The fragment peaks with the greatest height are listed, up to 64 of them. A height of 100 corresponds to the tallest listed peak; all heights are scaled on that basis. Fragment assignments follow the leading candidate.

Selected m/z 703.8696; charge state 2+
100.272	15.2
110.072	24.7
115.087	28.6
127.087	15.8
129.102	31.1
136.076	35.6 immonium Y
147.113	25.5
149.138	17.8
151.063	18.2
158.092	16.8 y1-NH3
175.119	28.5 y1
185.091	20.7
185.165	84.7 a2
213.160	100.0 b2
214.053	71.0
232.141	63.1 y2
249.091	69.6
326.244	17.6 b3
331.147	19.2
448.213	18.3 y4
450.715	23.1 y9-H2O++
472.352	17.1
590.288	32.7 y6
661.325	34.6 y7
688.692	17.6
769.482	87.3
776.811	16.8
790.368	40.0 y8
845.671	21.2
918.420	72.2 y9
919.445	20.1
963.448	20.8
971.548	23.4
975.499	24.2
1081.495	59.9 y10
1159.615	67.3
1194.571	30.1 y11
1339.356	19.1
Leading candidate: LVLYQEAAATN[Deamidated]GR
ID confidence: near certain, 99%
Modified residues: deamidation on N11 | Chemical formula: C61H99N17O21 | Theoretical neutral mass: 1405.7201 Da | Error: +3.2 ppm | Explained intensity: 49% | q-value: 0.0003 | Source protein: Nucleoporin NDC1 (Ndc1, Q8VCB1) | Residues: 381-393 | Taxon: Mus musculus | Observed mass: 1405.725 Da

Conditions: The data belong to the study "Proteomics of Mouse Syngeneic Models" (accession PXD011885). The material is from Mus musculus. Recorded for this sample: strain: MC38; tumor type: colorectal cancer; extract: membrane-enriched fraction. Peptides were generated by digestion with trypsin. The mass spectrometer used was Q Exactive, with HCD as the fragmentation method.